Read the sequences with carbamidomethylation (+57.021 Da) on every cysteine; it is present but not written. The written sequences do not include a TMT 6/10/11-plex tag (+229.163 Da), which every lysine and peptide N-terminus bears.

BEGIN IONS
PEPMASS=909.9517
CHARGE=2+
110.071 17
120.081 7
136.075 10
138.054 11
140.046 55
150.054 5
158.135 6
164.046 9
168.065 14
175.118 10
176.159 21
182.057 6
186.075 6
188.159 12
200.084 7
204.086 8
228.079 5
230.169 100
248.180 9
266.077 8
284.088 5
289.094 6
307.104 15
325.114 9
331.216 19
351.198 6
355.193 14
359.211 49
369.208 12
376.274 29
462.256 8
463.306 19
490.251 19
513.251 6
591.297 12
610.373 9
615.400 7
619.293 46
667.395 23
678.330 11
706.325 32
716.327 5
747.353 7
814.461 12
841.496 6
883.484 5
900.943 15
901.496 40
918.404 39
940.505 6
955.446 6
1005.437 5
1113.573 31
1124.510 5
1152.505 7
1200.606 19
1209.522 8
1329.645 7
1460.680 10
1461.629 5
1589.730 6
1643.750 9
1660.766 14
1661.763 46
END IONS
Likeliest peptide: EMESPDSFGFSK (confident)
Chemical formula: C75[13C]8H125N15[15N]2O26S; Calculated monoisotopic mass: 1817.8911 Da; From protein: Uncharacterized protein (NEMVEDRAFT_v1g209966, A7SC20); Position in protein: 573-584
Labelled peaks: 120.081 Imm-F, 230.169 whole tag, 331.216 a1, 359.211 b1, 376.274 y1, 462.256 a2, 463.306 y2, 490.251 b2, 591.297 a3, 610.373 y3, 619.293 b3, 667.395 y4, 678.330 a4, 706.325 b4, 814.461 y5, 883.484 y6-H2O, 900.943 precursor-H2O(2+), 901.496 y6, 918.404 b6, 1005.437 b7, 1113.573 y8, 1124.510 a8, 1152.505 b8, 1200.606 y9, 1209.522 b9, 1329.645 y10, 1460.680 y11

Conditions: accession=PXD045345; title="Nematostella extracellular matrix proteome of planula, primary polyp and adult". Sampled organism(s): Nematostella vectensis. Experimental condition: material: decellularized mesoglea (extracellular matrix). Enzyme: trypsin. The mass spectrometer used for acquisition was Q Exactive.